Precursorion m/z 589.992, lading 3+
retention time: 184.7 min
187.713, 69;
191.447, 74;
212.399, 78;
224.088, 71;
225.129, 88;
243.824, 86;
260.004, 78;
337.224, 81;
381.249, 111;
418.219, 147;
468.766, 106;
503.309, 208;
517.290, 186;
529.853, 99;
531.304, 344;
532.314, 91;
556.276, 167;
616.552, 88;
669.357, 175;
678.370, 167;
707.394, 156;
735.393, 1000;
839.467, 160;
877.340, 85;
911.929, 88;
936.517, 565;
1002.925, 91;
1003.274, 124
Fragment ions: [(556.276, "y_4"), (669.357, "y_5 +I"), (839.467, "y_7 +GI"), (936.517, "y_8 +P"), (468.766, "y_8^2"), (517.290, "y_9^2 +P"), (418.219, "b_3 +RFN"), (531.304, "b_4 +L"), (678.370, "b_5 +F"), (735.393, "b_6 +G"), (503.309, "a_4"), (707.394, "a_6"), (381.249, "PGII internal")]
Likeliest peptide: RFNLFGPPGIIFFDK
Estimated probability: 99%
Explained intensity: 73% | Bond coverage: 8 of 14 | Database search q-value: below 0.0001 | Protein match: Thiol:disulfide interchange protein DsbD (dsbD, Q8KDH5) | Precursor neutral mass: 1766.954 Da

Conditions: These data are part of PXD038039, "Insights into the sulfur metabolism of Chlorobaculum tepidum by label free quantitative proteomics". Sample species: Chlorobaculum tepidum TLS. Recorded for this sample: material: whole cell lysate; time: 40 hours post incubation. The protein sample was treated with trypsin for digestion. MS2 fragmentation method: HCD.